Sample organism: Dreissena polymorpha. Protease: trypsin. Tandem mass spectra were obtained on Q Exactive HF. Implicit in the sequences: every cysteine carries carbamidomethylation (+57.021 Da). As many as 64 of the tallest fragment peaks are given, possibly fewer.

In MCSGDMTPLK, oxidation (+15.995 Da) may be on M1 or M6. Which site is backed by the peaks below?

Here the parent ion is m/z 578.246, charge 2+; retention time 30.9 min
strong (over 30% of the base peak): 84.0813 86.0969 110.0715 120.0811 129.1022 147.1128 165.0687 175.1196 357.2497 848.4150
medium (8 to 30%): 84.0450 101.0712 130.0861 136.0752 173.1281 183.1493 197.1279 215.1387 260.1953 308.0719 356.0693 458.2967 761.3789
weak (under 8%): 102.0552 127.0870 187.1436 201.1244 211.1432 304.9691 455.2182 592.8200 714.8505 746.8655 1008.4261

On the basis of b2 at 308.0719, y7 at 761.3789 and y8 at 848.4150, the site that fits is M1, not M6. Modification site M1, peptide M[+15.9949]CSGDMTPLK.

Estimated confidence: 0.99
Annotated peaks:
- 84.0813: imm K-NH3
- 86.0969: imm L/I
- 129.1022: y1-H2O
- 130.0861: y1-NH3
- 147.1128: y1
- 260.1953: y2
- 308.0719: b2
- 357.2497: y3
- 458.2967: y4
- 761.3789: y7
- 848.4150: y8